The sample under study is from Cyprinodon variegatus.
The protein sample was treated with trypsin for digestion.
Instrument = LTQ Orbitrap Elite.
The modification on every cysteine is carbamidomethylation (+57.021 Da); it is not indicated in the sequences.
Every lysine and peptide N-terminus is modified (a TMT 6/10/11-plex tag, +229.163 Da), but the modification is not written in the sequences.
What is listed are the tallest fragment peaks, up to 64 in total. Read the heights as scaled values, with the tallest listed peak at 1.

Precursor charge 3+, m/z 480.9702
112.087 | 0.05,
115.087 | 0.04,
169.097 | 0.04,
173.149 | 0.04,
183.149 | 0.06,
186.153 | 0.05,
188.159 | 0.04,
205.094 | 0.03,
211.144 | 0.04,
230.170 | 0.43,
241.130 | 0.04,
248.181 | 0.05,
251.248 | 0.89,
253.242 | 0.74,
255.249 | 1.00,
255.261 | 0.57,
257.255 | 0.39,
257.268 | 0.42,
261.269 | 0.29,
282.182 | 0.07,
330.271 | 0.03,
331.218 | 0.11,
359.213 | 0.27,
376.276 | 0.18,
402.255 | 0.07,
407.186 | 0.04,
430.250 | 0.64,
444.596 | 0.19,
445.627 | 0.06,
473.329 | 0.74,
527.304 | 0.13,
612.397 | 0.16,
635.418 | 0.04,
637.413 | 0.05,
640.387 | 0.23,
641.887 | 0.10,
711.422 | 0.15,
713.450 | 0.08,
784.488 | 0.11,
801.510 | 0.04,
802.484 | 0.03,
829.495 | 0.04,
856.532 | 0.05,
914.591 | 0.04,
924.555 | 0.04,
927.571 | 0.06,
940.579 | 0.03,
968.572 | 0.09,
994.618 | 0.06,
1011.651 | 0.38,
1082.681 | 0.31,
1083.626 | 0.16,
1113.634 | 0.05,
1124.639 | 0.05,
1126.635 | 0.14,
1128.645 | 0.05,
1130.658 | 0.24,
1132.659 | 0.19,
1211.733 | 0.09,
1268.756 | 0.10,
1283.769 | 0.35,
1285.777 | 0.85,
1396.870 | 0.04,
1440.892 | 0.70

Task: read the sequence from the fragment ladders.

For precursor m/z 480.9702 and charge 3+: neutral mass 1439.889 Da.

For the y series, read from the C-terminus and start from water plus a proton (19.018):
y1 376.276: +357.258 = K(+229.16)
y2 473.329: +97.053 = P
y 801.510: +328.181 = unidentified residues
y 914.591: +113.081 = L/I
y 1011.651: +97.060 = P
y 1082.681: +71.030 = A
Remaining mass between the last y ion and MH+: 358.22 = E with the terminal +229.16

From a start of one proton (1.007), the b ions read from the N-terminal end:
b1 359.213: +358.206 = E with the terminal +229.16
b2 430.250: +71.037 = A
b3 527.304: +97.054 = P
b4 640.387: +113.083 = L/I
b5 711.422: +71.035 = A
b7 968.572: +257.150 = a gap (could be R + T, in either order)
The whole peptide (MH+ - H2O) lies 454.31 above the last b ion, matching a gap (could be K(+229.16) + P, in either order)

Putting the steps together: EAPLA[gap 257.150]PK. This is not a full sequence. L is written for L/I.

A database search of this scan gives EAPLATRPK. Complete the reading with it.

257.150 = TR (calculated 257.149)
Whole peptide: calculated 1439.887 Da, measured 1439.889.

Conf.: 0.99
Annotation: 112.087 (imm(R-NH3)), 230.170 (whole tag), 282.182 (internal APL), 331.218 (a1+), 359.213 (b1+), 376.276 (y1+), 402.255 (a2+), 430.250 (b2+), 473.329 (y2+), 527.304 (b3+), 612.397 (y3-NH3+), 640.387 (b4+), 711.422 (b5+), 713.450 (y4-NH3+), 784.488 (y5-NH3+), 801.510 (y5+), 914.591 (y6+), 940.579 (a7+), 968.572 (b7+), 994.618 (y7-NH3+), 1011.651 (y7+), 1082.681 (y8+), 1440.892 (parent+)